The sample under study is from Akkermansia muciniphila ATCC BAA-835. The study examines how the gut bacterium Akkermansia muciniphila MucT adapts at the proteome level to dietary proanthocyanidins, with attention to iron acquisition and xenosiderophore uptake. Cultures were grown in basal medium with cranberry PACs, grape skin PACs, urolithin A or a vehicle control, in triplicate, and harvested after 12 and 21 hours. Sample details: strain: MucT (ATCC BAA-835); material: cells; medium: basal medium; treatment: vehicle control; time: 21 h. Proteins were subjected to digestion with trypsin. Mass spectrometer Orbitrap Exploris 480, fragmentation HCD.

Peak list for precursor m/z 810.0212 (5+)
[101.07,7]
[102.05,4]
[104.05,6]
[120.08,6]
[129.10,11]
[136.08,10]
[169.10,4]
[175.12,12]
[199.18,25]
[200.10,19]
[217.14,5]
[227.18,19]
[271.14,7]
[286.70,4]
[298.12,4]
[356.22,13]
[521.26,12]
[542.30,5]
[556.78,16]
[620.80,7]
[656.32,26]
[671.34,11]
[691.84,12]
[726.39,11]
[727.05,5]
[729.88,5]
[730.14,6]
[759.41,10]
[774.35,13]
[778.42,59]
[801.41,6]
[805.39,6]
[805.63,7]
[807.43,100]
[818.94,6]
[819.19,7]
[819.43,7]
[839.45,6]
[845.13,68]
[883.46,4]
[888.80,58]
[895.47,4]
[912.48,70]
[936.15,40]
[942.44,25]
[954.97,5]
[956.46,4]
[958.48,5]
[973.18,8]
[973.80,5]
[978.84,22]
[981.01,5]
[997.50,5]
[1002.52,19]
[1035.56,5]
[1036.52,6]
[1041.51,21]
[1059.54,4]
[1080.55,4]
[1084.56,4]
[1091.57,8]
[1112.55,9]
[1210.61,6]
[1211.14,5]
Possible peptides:
  IIEWECPAVAQAAMISGVAQSPIRDMEAYTLELRKR - 0.99
Modified residues: none
Elemental formula: C177H289N49O53S3
Calculated mass: 4045.0587 Da
Error: +2.7 ppm
Species: Akkermansia muciniphila
Peak annotations:
[101.07,7] <Imm-Q>
[102.05,4] <Imm-E>
[104.05,6] <Imm-M>
[120.08,6] <?>
[129.10,11] <?>
[136.08,10] <Imm-Y>
[169.10,4] <int(PA)>
[175.12,12] <y1>
[199.18,25] <a2>
[200.10,19] <int(AQ)>
[217.14,5] <?>
[227.18,19] <b2>
[271.14,7] <int(AQA)>
[286.70,4] <y4++>
[298.12,4] <?>
[356.22,13] <b3>
[521.26,12] <?>
[542.30,5] <b4>
[556.78,16] <?>
[620.80,7] <?>
[656.32,26] <?>
[671.34,11] <b5>
[691.84,12] <?>
[726.39,11] <y18+++>
[727.05,5] <?>
[729.88,5] <?>
[730.14,6] <?>
[759.41,10] <y19+++>
[774.35,13] <b6>
[778.42,59] <y20+++>
[801.41,6] <?>
[805.39,6] <?>
[805.63,7] <?>
[807.43,100] <y21+++>
[818.94,6] <?>
[819.19,7] <?>
[819.43,7] <?>
[839.45,6] <?>
[845.13,68] <y22+++>
[883.46,4] <?>
[888.80,58] <y23+++>
[895.47,4] <?>
[912.48,70] <y24+++>
[936.15,40] <y25+++>
[942.44,25] <b8>
[954.97,5] <?>
[956.46,4] <?>
[958.48,5] <?>
[973.18,8] <?>
[973.80,5] <?>
[978.84,22] <y26+++>
[981.01,5] <y16-NH3++>
[997.50,5] <?>
[1002.52,19] <y27+++>
[1035.56,5] <y28+++>
[1036.52,6] <?>
[1041.51,21] <b9>
[1059.54,4] <?>
[1080.55,4] <y18-NH3++>
[1084.56,4] <?>
[1091.57,8] <y30+++>
[1112.55,9] <b10>
[1210.61,6] <?>
[1211.14,5] <?>